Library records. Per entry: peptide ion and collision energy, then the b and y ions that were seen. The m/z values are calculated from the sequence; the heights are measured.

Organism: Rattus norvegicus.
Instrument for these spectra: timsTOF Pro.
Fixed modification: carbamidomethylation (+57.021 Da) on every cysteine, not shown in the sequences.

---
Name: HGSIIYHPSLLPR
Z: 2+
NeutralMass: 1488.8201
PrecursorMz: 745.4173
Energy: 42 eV
x: [195.09, 282.12, 395.20, 498.34, 508.29, 585.37, 671.35, 682.42, 808.41, 819.48, 982.55, 1095.63, 1208.71, 1295.75, 1352.77]
intensity: [4712, 6445, 9175, 3140, 8594, 8345, 2810, 4297, 7026, 8843, 8511, 10000, 2479, 3223, 2479]
ann: ["b2", "b3", "b4", "y4", "b5", "y5", "b6", "y6", "b7", "y7", "y8", "y9", "y10", "y11", "y12"]

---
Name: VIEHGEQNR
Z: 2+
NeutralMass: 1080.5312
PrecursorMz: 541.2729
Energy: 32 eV
x: [417.22, 546.26, 603.28, 740.34, 869.39, 982.47]
intensity: [6777, 8110, 6777, 5332, 10000, 4888]
ann: ["y3", "y4", "y5", "y6", "y7", "y8"]

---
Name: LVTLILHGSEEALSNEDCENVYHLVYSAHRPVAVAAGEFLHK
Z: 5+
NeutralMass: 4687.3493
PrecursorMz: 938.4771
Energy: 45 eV
x: [284.17, 314.21, 427.29, 540.38, 544.32, 632.35, 730.39, 732.41, 789.43, 790.52, 801.43, 847.54, 926.99, 971.53, 991.48, 1033.07, 1101.60, 1183.13, 1192.66, 1263.69, 1289.69, 1376.78]
intensity: [5342, 7671, 5244, 7085, 5244, 6797, 4175, 6118, 9609, 3591, 6797, 10000, 5825, 3203, 3884, 5923, 4758, 6309, 3591, 4465, 3496, 1942]
ann: ["y2", "b3", "b4", "b5", "y4", "b12²⁺", "y6", "b14²⁺", "b15²⁺", "b7", "y7", "b8", "y17²⁺", "y9", "b18²⁺", "y19²⁺", "y20²⁺", "y21²⁺", "b11", "b12", "y23²⁺", "b13"]

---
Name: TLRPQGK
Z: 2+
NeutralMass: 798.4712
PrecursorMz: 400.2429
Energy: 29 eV
x: [204.13, 371.24, 429.25, 468.29, 585.35, 596.35, 653.37, 698.43]
intensity: [6763, 5898, 7700, 5972, 10000, 9639, 2949, 6401]
ann: ["y2", "b3", "y4", "b4", "y5", "b5", "b6", "y6"]

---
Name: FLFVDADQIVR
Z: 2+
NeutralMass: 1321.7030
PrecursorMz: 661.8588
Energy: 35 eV
x: [261.16, 274.19, 387.27, 408.23, 507.30, 515.33, 622.32, 630.36, 701.39, 808.39, 816.42, 915.49, 1062.56, 1175.64]
intensity: [2368, 2290, 3052, 3420, 1053, 2368, 2554, 2000, 5078, 579, 10000, 4026, 4448, 1210]
ann: ["b2", "y2", "y3", "b3", "b4", "y4", "b5", "y5", "y6", "b7", "y7", "y8", "y9", "y10"]

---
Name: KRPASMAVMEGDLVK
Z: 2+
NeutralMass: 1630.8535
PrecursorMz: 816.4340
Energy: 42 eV
x: [246.18, 285.20, 359.27, 531.31, 671.37, 742.40, 791.40, 841.47, 890.47, 961.50, 972.51, 1273.60, 1485.76]
intensity: [9404, 5522, 7910, 7759, 5972, 3879, 9702, 6118, 9849, 10000, 5674, 7612, 3582]
ann: ["y2", "b2", "y3", "y5", "b6", "b7", "y7", "b8", "y8", "y9", "b9", "b12", "b14"]

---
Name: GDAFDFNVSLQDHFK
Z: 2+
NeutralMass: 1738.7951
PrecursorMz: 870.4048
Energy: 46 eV
x: [244.09, 294.18, 391.16, 431.24, 506.19, 546.27, 653.26, 674.33, 767.30, 787.41, 866.37, 874.44, 953.40, 973.51, 1087.55, 1234.62, 1349.65, 1446.63]
intensity: [8623, 4404, 4863, 5962, 10000, 4771, 4587, 6606, 4312, 2477, 5229, 5229, 826, 4954, 5137, 8257, 1009, 1009]
ann: ["b3", "y2", "b4", "y3", "b5", "y4", "b6", "y5", "b7", "y6", "b8", "y7", "b9", "y8", "y9", "y10", "y11", "b13"]

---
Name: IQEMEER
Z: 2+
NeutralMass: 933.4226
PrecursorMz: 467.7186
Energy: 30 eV
x: [304.16, 371.19, 433.20, 564.24, 693.29, 821.35]
intensity: [6182, 5879, 4351, 6338, 10000, 9312]
ann: ["y2", "b3", "y3", "y4", "y5", "y6"]

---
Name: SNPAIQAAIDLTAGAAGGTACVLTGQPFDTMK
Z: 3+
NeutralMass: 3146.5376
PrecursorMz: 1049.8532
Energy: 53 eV
x: [299.14, 370.17, 379.20, 462.22, 483.26, 611.31, 641.30, 682.35, 738.35, 753.39, 866.47, 923.43, 976.96, 981.50, 1024.48, 1027.49, 1137.56, 1236.63]
intensity: [4521, 3740, 10000, 6870, 1826, 4871, 2000, 3740, 5479, 1565, 2869, 3479, 6782, 5654, 782, 3564, 2174, 3218]
ann: ["b3", "b4", "y3", "y8²⁺", "b5", "b6", "y5", "b7", "y6", "b8", "b9", "y8", "y20²⁺", "b10", "y9", "y21²⁺", "y10", "y11"]

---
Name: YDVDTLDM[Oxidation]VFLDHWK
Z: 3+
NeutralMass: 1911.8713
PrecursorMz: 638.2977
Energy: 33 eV
x: [279.10, 423.22, 585.28, 660.33, 698.36, 710.85, 768.36, 845.43, 875.41, 944.50]
intensity: [4766, 10000, 2242, 5981, 5142, 6543, 6729, 2336, 6543, 2336]
ann: ["b2", "y6²⁺", "y4", "y10²⁺", "y5", "y11²⁺", "y12²⁺", "y6", "y14²⁺", "y7"]

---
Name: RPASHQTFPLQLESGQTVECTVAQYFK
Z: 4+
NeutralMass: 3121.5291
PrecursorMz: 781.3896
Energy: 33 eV
x: [457.24, 573.27, 632.33, 656.34, 688.88, 753.40, 755.41, 778.40, 796.91, 825.42, 856.46, 889.45, 925.46, 939.98, 1016.49, 1054.03, 1333.65, 1415.18]
intensity: [3298, 7979, 10000, 7129, 7871, 7446, 3511, 2446, 958, 5850, 2128, 5747, 4468, 9360, 2128, 6382, 1915, 9043]
ann: ["y3", "y9²⁺", "b11²⁺", "y5", "b12²⁺", "b13²⁺", "y6", "b7", "b14²⁺", "b15²⁺", "y7", "b16²⁺", "b8", "b17²⁺", "y8", "b19²⁺", "b24²⁺", "b25²⁺"]

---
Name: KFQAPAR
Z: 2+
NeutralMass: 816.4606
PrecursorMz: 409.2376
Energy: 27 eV
x: [276.17, 343.21, 404.23, 414.25, 475.27, 542.30, 572.32, 643.36, 689.37]
intensity: [1240, 2413, 1504, 3538, 529, 10000, 1405, 826, 9751]
ann: ["b2", "y3", "b3", "y4", "b4", "y5", "b5", "b6", "y6"]

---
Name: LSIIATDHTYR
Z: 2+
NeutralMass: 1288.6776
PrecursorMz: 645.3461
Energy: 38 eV
x: [314.21, 338.18, 427.29, 439.23, 498.33, 576.29, 691.32, 792.36, 851.46, 863.40, 976.48, 1089.57, 1176.60]
intensity: [2358, 803, 870, 1237, 2408, 3728, 1538, 2391, 736, 10000, 3931, 1221, 351]
ann: ["b3", "y2", "b4", "y3", "b5", "y4", "y5", "y6", "b8", "y7", "y8", "y9", "y10"]

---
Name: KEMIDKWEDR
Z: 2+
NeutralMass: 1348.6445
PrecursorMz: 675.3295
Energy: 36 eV
x: [419.19, 502.27, 605.27, 617.30, 733.36, 745.39, 848.39, 961.47, 1060.51, 1092.51, 1175.54, 1221.56]
intensity: [9146, 6343, 6831, 2561, 7441, 5732, 10000, 5854, 1586, 5732, 7075, 5366]
ann: ["y3", "b4", "y4", "b5", "y5", "b6", "y6", "y7", "b8", "y8", "b9", "y9"]